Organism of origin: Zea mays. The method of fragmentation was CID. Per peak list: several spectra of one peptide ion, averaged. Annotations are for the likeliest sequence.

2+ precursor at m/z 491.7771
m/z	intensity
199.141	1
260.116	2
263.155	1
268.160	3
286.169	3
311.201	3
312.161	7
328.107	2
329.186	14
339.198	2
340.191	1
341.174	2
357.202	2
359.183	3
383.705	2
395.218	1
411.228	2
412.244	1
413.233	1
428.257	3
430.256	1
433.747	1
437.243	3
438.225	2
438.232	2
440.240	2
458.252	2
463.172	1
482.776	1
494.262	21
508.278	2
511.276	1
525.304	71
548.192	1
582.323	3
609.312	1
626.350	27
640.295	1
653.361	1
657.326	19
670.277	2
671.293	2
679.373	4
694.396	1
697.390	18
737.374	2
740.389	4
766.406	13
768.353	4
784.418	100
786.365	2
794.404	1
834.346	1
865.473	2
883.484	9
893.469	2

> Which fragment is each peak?
458.252	y3 +WPR
626.350	y5 +PA
697.390	y6 +A
784.418	y7 +S
883.484	y8 +V
199.141	b2 +VV
286.169	b3 +S
357.202	b4 +A
525.304	b6 +PA
440.240	y3-H2O
511.276	y4-H2O
609.312	y5-NH3
766.406	y7-H2O
383.705	y7-H2O²⁺
865.473	y8-H2O
433.747	y8-NH3²⁺
268.160	b3-H2O
339.198	b4-H2O
482.776	precursor-H2O²⁺

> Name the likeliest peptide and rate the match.
VVSAPAWPR
ID confidence: very high

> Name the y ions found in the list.
y3, y5, y6, y7 and y8.

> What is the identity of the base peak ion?
m/z 784.418 represents y7, namely the last 7 residues (SAPAWPR), charge 1+.

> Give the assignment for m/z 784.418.
m/z 784.418 corresponds to y7, i.e. the last 7 residues (SAPAWPR), charge 1+.

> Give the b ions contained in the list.
b2, b3, b4 and b6.